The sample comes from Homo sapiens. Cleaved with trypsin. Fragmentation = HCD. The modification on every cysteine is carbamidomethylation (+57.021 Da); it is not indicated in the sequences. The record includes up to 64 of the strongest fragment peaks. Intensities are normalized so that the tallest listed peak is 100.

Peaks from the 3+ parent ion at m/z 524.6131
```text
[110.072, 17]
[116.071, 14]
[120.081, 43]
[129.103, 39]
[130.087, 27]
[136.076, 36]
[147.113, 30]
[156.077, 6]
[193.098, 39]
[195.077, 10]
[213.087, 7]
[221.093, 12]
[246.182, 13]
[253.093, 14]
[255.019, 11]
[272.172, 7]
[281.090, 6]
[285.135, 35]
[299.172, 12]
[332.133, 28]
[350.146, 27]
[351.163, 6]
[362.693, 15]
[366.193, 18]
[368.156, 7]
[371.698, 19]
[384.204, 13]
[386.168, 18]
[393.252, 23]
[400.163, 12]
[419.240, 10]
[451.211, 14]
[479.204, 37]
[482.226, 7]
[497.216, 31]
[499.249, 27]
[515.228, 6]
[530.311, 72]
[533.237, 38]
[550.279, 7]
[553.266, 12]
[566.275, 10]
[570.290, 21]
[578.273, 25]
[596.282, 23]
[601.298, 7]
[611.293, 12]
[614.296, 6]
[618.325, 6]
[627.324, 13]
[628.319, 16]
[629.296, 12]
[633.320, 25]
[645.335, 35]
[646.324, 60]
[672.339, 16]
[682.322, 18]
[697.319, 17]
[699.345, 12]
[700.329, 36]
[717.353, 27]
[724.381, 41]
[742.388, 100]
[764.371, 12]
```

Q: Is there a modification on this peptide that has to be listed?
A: Yes, record deamidation on N10.

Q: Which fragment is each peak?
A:
147.113	y1 +K
246.182	y2 +V
393.252	y3 +F
530.311	y4 +H
645.335	y5 +N(deam)
742.388	y6 +P
371.698	y6 2+
533.237	b5
646.324	b6 +L
717.353	b7 +A
129.103	y1-H2O
130.087	y1-NH3
515.228	b5-H2O
628.319	b6-H2O
629.296	b6-NH3
699.345	b7-H2O
700.329	b7-NH3
618.325	a6
213.087	int(PN(deam))
253.093	int(N(deam)H)
285.135	int(HF)
299.172	int(NLA)
350.146	int(PN(deam)H)
384.204	int(HFV)
386.168	int(PSSN)
400.163	int(N(deam)HF)
497.216	int(PN(deam)HF)
499.249	int(PSSNL)
570.290	int(PSSNLA)
596.282	int(PN(deam)HFV)
110.072	immonium H
120.081	immonium F

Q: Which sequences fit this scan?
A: FPSSNLAIPN(deam)HFVK
Confidence: 0.99

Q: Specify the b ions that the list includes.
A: b5, b6 and b7.

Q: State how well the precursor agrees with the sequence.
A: We calculate m/z 524.6121, so the error is +2.0 ppm.